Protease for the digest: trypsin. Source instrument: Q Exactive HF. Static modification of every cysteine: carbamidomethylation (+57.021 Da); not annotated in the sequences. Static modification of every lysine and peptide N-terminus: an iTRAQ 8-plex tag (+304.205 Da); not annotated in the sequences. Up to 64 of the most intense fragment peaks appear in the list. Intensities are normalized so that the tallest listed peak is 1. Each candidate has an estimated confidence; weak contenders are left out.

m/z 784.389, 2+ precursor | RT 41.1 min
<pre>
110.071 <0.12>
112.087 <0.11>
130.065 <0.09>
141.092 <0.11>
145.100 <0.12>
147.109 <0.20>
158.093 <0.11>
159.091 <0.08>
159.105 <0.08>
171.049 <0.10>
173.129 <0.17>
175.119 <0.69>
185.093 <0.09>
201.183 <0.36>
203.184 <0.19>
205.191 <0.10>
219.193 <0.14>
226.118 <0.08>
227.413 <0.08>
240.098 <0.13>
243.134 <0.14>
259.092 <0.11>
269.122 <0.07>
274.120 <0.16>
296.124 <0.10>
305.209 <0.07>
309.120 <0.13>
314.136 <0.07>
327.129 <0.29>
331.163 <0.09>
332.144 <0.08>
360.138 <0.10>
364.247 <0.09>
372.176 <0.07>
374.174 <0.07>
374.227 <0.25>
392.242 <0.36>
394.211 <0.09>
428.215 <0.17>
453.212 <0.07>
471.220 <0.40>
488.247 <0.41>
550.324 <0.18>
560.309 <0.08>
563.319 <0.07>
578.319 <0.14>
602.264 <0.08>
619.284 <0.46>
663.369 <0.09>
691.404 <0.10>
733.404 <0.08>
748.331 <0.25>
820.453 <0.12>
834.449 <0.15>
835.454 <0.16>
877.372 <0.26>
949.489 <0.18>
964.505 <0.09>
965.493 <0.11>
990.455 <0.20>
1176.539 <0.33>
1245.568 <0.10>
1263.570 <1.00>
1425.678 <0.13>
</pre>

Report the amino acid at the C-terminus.
The residue is arginine (R).

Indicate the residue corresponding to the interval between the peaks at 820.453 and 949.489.
Between the peaks lies a gap of 129.036, matching glutamate (E), for which the residue mass is 129.043.

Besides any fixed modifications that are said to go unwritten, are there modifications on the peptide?
None.

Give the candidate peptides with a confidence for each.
{"SWIEEMPSER": "almost certain"}

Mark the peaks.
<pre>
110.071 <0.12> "n/a"
112.087 <0.11> "imm. R-17"
130.065 <0.09> "n/a"
141.092 <0.11> "n/a"
145.100 <0.12> "n/a"
147.109 <0.20> "n/a"
158.093 <0.11> "y1-17"
159.091 <0.08> "imm. W"
159.105 <0.08> "n/a"
171.049 <0.10> "n/a"
173.129 <0.17> "n/a"
175.119 <0.69> "y1"
185.093 <0.09> "internal PS"
201.183 <0.36> "n/a"
203.184 <0.19> "n/a"
205.191 <0.10> "n/a"
219.193 <0.14> "n/a"
226.118 <0.08> "n/a"
227.413 <0.08> "n/a"
240.098 <0.13> "n/a"
243.134 <0.14> "internal IE"
259.092 <0.11> "internal EE"
269.122 <0.07> "n/a"
274.120 <0.16> "n/a"
296.124 <0.10> "internal PSE-18"
305.209 <0.07> "n/a"
309.120 <0.13> "n/a"
314.136 <0.07> "internal PSE"
327.129 <0.29> "n/a"
331.163 <0.09> "n/a"
332.144 <0.08> "n/a"
360.138 <0.10> "n/a"
364.247 <0.09> "a1"
372.176 <0.07> "internal IEE"
374.174 <0.07> "y3-17"
374.227 <0.25> "n/a"
392.242 <0.36> "b1"
394.211 <0.09> "n/a"
428.215 <0.17> "n/a"
453.212 <0.07> "n/a"
471.220 <0.40> "y4-17"
488.247 <0.41> "y4"
550.324 <0.18> "a2"
560.309 <0.08> "b2-18"
563.319 <0.07> "n/a"
578.319 <0.14> "b2"
602.264 <0.08> "y5-17"
619.284 <0.46> "y5"
663.369 <0.09> "n/a"
691.404 <0.10> "b3"
733.404 <0.08> "n/a"
748.331 <0.25> "y6"
820.453 <0.12> "b4"
834.449 <0.15> "n/a"
835.454 <0.16> "n/a"
877.372 <0.26> "y7"
949.489 <0.18> "b5"
964.505 <0.09> "n/a"
965.493 <0.11> "n/a"
990.455 <0.20> "y8"
1176.539 <0.33> "y9"
1245.568 <0.10> "n/a"
1263.570 <1.00> "n/a"
1425.678 <0.13> "n/a"
</pre>

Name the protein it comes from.
Uncharacterized protein (LOC102189753, A0A452FKE5), residues 1687 to 1696; it is shared, with other genes numbering 1.

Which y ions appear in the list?
y1, y4, y5, y6, y7, y8 and y9.